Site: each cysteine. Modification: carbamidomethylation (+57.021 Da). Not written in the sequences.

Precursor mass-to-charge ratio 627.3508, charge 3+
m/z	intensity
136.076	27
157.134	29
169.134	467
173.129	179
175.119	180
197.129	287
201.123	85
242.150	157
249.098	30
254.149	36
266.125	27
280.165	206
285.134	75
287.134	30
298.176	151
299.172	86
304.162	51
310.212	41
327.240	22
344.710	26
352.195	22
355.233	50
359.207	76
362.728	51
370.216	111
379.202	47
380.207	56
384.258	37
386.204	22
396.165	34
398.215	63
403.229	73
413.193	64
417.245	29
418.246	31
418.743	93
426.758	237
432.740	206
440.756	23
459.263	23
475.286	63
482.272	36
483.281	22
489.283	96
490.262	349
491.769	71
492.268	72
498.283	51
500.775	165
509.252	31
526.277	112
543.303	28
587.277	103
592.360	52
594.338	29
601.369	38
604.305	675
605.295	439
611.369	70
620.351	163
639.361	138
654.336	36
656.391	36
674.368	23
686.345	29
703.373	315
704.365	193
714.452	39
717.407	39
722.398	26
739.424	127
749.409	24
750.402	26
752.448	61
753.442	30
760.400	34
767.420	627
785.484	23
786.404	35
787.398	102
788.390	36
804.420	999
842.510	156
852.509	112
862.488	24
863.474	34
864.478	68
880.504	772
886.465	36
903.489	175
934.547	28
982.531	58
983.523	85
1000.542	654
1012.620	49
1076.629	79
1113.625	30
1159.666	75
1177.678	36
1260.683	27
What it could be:
1. GAILQHFIPVTVNSVER - secure, 99%
Mods: none; Chemical formula: C85H138N24O24; Calculated mass: 1879.0316 Da; Explained intensity: 73%; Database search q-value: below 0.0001; Protein: Cytochrome c domain-containing protein (EHO51_13280, A0A3G8M8G8); Order taken from the database: G1-I3, Q5-H6
Assignments: 169.134 = int PV-CO, 173.129 = int VT-CO, 175.119 = y1, 197.129 = int PV, 201.123 = int VT, 242.150 = b3, 266.125 = int QH, 280.165 = int PVT-H2O, 285.134 = int HF, 287.134 = y2-NH3, 298.176 = int PVT, 304.162 = y2, 310.212 = int IPV, 327.240 = a4, 355.233 = b4, 386.204 = y3-NH3, 398.215 = int HFI, 403.229 = y3, 413.193 = int QHF, 440.756 = b8 2+, 489.283 = b9 2+, 490.262 = y4, 491.769 = y9-H2O 2+, 492.268 = y9-H2O 2+ 13C, 500.775 = y9 2+, 526.277 = int LQHF, 587.277 = y5-NH3, 592.360 = a6, 604.305 = y5, 620.351 = b6, 686.345 = y6-NH3, 703.373 = y6, 739.424 = a7, 749.409 = b7-H2O, 767.420 = b7, 786.404 = y7-H2O, 787.398 = y7-NH3, 804.420 = y7, 852.509 = a8, 862.488 = b8-H2O, 863.474 = b8-NH3, 880.504 = b8, 886.465 = y8-NH3, 903.489 = y8, 982.531 = y9-H2O, 983.523 = y9-NH3, 1000.542 = y9, 1076.629 = b10, 1113.625 = y10, 1159.666 = b11-H2O, 1177.678 = b11, 1260.683 = y11

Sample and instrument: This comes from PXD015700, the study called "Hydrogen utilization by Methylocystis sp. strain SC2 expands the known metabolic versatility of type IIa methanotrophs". The sample material stems from Methylocystis hydrogenophila. Experimental condition: strain: SC2; material: cells. The protease used was trypsin. Instrument | Q Exactive.